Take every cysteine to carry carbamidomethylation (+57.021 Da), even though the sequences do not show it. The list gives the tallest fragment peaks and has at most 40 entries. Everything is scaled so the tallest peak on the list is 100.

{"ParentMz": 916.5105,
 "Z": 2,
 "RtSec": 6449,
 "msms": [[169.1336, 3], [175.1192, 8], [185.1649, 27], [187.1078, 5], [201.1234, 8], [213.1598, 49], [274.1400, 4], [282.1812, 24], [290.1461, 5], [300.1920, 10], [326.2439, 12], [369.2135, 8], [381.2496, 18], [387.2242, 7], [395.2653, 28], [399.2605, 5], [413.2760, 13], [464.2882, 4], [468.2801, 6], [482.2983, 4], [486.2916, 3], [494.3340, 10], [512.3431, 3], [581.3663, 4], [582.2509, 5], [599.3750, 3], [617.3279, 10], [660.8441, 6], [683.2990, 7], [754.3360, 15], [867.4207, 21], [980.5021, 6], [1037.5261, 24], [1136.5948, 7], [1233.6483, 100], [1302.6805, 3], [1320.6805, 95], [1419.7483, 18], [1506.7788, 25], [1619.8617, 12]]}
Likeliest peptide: IVLSVSPVGIIATYEDR (0.99)
Modified residues: none; Chemical formula: C83H138N20O26; Calculated monoisotopic mass: 1831.0091 Da; Precursor error: -1.5 ppm; Bonds covered: 14 of 16; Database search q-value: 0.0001; Precursor neutral mass: 1831.006 Da
Assigned peaks: 175.1192: y1; 185.1649: a2; 187.1078: int SV; 201.1234: int LS; 213.1598: b2; 274.1400: int SVS; 282.1812: int VLS-H2O; 290.1461: y2; 300.1920: int VLS; 326.2439: b3; 387.2242: int LSVS; 395.2653: b4-H2O; 399.2605: int VLSV; 413.2760: b4; 494.3340: b5-H2O; 512.3431: b5; 581.3663: b6-H2O; 582.2509: y4; 599.3750: b6; 617.3279: y11^2+; 660.8441: y12^2+; 683.2990: y5; 754.3360: y6; 867.4207: y7; 980.5021: y8; 1037.5261: y9; 1136.5948: y10; 1233.6483: y11; 1302.6805: y12-H2O; 1320.6805: y12; 1419.7483: y13; 1506.7788: y14; 1619.8617: y15

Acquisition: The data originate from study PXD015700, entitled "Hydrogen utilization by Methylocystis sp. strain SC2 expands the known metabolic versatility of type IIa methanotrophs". The sample is from Methylocystis hydrogenophila. Recorded for this sample: strain: SC2; material: cells. Digestion was done with trypsin. The experiment used Q Exactive as its mass spectrometer.